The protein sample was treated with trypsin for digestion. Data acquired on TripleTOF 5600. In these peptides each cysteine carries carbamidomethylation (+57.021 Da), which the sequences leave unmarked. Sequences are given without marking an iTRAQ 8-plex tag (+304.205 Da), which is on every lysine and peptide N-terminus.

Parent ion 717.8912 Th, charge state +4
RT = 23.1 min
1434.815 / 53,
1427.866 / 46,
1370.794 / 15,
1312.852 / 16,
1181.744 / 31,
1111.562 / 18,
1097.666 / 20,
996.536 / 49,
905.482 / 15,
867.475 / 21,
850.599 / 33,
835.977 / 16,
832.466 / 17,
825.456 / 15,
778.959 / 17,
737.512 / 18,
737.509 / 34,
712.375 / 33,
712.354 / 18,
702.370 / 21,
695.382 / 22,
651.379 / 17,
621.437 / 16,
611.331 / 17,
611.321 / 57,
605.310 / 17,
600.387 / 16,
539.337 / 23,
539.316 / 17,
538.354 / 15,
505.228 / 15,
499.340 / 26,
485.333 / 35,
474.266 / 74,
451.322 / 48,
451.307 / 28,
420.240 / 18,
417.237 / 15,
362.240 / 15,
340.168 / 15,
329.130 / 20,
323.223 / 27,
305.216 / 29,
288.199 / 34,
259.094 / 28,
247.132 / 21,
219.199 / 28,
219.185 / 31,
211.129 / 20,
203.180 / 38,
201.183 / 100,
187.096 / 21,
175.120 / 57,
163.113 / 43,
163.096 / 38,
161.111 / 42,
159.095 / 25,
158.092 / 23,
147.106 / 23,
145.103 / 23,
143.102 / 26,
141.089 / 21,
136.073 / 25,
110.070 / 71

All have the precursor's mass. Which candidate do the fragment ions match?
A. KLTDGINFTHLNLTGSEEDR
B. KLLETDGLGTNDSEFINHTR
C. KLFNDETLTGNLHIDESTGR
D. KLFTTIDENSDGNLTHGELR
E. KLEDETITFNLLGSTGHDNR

D, that is, KLFTTIDENSDGNLTHGELR. Matched b and y ions: 3 for A, 3 for B, 5 for C, 16 for D and 3 for E.

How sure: almost certain
Peaks accounted for: 474.27 y4; 110.07 immonium H; 175.12 y1; 611.32 y5; 996.54 y9; 1427.87 b7; 288.20 y2; 850.60 b2; 712.38 y6; 1181.74 b5-H2O; 499.34 b3^2+; 158.09 y1-NH3; 737.51 b1; 1111.56 y10; 778.96 b8^2+; 1312.85 b6; 835.98 b9^2+; 600.39 b5^2+; 825.46 y7